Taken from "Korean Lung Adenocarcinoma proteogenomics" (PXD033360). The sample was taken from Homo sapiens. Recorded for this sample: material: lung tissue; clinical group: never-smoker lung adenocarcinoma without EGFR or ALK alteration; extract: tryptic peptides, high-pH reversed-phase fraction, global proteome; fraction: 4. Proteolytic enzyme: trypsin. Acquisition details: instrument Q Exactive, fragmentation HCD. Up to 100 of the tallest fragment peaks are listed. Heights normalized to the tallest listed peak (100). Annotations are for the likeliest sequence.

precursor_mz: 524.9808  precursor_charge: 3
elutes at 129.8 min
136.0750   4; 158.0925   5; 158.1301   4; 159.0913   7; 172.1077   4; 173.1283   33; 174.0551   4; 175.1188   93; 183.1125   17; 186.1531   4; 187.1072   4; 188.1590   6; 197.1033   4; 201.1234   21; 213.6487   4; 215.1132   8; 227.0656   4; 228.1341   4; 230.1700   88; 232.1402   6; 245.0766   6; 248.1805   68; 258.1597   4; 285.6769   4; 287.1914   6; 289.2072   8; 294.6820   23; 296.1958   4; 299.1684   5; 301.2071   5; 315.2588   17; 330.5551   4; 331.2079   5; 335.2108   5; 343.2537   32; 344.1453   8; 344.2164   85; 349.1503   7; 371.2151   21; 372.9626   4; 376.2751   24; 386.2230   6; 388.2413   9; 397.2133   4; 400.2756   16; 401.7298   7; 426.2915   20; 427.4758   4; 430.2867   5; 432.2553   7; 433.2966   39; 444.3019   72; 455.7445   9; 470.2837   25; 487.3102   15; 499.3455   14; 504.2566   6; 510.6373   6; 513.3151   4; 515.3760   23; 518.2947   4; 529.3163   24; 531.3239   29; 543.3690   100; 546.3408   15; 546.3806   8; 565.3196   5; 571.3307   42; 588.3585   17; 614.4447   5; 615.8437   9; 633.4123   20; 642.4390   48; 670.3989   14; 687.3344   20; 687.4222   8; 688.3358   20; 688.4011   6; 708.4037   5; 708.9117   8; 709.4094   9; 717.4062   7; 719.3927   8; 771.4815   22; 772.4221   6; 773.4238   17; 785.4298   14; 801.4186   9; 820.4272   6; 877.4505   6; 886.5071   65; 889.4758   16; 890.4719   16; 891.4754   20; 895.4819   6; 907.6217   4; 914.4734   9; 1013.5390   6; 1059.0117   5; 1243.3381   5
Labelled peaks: 175.1188 y1 +R, 388.2413 y3 +GR, 487.3102 y4 +V, 588.3585 y5 +T, 294.6820 y5++, 687.4222 y6 +V, 344.2164 y6++, 401.7298 y7++ +D, 565.3196 y10++ +VVE, 615.8437 y11++ +T, 343.2537 b1 +[TMT6plex]-L, 444.3019 b2 +T, 543.3690 b3 +V, 642.4390 b4 +V, 771.4815 b5 +E, 886.5071 b6 +D, 158.0925 y1-NH3, 371.2151 y3-NH3, 470.2837 y4-NH3, 571.3307 y5-NH3, 285.6769 y5-H2O++, 670.3989 y6-NH3, 335.2108 y6-H2O++, 785.4298 y7-NH3, 914.4734 y8-NH3, 1013.5390 y9-NH3, 426.2915 b2-H2O, 315.2588 a1, 515.3760 a3, 614.4447 a4, 173.1283 internal TV-CO, 183.1125 internal TV-H2O, 201.1234 internal TV, 227.0656 internal ED-H2O, 245.0766 internal ED, 344.1453 internal VED, 230.1700 intact tag
Putative IDs:
* [TMT6plex]-LTVVEDVTVGRR: 0.99
Modifications: a TMT 6/10/11-plex tag on the N-terminus; Chemical formula: C65[13C]4H122N19[15N]O21; Theoretical neutral mass: 1571.9198 Da; Mass error: +0.5 ppm; Matched intensity: 61%; Bonds covered: 10 of 11; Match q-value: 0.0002; From protein: Zinc finger FYVE domain-containing protein 21 (ZFYVE21, Q9BQ24)